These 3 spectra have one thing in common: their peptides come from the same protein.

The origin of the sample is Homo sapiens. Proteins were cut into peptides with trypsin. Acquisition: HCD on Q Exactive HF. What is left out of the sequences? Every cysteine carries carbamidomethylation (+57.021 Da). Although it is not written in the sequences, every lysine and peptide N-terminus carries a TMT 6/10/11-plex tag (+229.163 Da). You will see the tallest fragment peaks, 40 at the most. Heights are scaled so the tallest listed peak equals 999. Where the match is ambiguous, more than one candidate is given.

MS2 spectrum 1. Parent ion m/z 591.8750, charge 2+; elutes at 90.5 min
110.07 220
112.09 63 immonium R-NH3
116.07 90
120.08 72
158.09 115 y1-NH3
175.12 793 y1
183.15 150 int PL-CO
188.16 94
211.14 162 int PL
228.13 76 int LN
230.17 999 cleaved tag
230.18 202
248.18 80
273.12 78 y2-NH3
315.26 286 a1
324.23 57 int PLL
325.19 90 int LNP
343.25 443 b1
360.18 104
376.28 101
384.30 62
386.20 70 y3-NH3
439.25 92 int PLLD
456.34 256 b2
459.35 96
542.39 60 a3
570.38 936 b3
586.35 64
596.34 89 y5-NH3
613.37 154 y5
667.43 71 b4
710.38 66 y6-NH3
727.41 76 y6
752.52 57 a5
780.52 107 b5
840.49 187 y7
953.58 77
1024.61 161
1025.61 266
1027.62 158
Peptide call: ILNPLLDR (very high, 99%)

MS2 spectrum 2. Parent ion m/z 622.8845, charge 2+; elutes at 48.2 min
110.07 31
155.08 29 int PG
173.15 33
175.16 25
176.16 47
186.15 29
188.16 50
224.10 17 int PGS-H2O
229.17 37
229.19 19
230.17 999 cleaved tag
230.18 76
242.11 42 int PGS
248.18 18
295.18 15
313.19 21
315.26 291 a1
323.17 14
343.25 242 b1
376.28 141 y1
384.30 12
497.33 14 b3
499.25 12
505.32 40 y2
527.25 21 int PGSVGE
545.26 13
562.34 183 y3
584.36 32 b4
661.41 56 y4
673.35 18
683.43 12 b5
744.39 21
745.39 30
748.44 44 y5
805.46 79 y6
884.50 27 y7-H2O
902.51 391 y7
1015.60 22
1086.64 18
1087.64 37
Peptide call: LPGSVGEK (very high, 99%)

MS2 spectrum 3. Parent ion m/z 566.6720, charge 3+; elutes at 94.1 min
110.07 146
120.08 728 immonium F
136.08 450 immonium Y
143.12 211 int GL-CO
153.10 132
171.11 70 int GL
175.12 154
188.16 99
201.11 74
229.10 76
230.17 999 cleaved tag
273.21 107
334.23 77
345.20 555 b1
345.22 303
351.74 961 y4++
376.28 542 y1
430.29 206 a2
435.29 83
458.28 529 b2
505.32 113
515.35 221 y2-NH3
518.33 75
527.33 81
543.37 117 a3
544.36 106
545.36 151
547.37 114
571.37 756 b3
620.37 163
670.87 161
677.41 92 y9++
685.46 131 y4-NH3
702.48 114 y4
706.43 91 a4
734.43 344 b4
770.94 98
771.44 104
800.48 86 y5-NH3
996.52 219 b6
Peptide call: DLLYFDGLRK (very high, 99%)

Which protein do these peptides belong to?
Plakophilin-3 (PKP3, Q9Y446).

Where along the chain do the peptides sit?
ILNPLLDR (656-663), LPGSVGEK (704-711), DLLYFDGLRK (738-747).

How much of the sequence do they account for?
That is 26 of 797 residues, so 3%.